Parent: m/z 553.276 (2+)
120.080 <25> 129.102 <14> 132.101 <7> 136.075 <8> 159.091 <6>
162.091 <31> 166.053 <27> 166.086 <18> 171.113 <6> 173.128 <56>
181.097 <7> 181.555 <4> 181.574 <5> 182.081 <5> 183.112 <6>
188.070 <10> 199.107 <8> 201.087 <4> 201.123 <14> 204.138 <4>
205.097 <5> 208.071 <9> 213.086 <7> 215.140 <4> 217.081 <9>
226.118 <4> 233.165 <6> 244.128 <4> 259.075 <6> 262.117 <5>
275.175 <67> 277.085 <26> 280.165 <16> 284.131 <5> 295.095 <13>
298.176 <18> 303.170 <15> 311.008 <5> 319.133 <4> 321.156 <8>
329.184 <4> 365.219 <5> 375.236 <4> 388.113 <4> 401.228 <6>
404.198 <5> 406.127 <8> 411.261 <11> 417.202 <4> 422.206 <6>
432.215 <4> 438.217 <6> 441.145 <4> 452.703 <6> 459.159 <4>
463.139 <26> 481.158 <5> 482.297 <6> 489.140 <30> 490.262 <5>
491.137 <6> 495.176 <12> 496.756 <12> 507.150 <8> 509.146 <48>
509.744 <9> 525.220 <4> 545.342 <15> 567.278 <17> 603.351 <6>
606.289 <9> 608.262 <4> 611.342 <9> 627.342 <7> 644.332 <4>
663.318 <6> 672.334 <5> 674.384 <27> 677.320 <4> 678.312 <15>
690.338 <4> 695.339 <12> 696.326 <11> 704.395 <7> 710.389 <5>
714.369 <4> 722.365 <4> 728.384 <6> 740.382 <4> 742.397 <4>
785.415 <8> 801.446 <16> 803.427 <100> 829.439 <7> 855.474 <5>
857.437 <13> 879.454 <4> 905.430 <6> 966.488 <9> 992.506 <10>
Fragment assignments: 166.053 is y1 +M(ox), 295.095 is y2 +E, 495.176 is y4 +AE, 608.262 is y5 +I, 905.430 is y8 +PTV, 201.123 is b2 +TV, 298.176 is b3 +P, 277.085 is y2-H2O, 406.127 is y3-H2O, 183.112 is b2-H2O, 280.165 is b3-H2O, 173.128 is a2
Likeliest peptide: TVPTVIAEEM(ox)
Confidence: almost certain, 99%
Matched intensity: 18%; From protein: Transmembrane protein 106B (TMEM106B, Q9NUM4); Precursor neutral mass: 1104.537 Da; Peptide ends: one end was not made by the enzyme; Order not fixed by the main ion series: T1-V2, T4-V5, A7-E8

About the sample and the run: The specimen is from Homo sapiens. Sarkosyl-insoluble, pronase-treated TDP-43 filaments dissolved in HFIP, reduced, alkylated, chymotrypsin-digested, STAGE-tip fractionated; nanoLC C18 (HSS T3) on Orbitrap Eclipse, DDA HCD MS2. Digestion enzyme: chymotrypsin. Instrument: Orbitrap Eclipse, HCD.